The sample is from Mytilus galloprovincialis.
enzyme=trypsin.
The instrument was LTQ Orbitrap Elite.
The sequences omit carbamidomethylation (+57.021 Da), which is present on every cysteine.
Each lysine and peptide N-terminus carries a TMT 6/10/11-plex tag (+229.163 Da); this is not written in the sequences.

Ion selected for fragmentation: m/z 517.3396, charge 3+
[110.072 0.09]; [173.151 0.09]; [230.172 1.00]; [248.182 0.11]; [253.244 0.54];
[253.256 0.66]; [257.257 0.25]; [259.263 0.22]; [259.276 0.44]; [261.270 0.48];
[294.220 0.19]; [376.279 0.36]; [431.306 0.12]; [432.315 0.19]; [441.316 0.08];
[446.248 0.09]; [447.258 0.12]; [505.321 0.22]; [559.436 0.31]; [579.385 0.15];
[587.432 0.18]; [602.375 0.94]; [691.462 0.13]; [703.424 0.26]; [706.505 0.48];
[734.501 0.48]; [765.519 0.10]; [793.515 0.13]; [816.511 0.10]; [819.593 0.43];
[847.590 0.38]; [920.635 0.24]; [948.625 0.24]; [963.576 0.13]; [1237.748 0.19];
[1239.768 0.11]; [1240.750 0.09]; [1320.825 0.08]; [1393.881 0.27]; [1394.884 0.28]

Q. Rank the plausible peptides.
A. KFLTPEK
Chance of being right: 99%

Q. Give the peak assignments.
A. {"cleaved tag": 230.172, "b1(2+)": 294.220, "y1": 376.279, "y2": 505.321, "a1": 559.436, "b1": 587.432, "y3": 602.375, "y4": 703.424, "a2": 706.505, "b2": 734.501, "y5": 816.511, "a3": 819.593, "b3": 847.590, "y6": 963.576}

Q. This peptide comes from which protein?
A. Collagen, type VI, alpha (MGAL_10B062015, A0A8B6DPQ7), residues 378 to 384; number of other genes with the same peptide: 2.

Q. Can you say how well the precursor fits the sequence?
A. +7.8 ppm, based on a calculated m/z of 517.3355.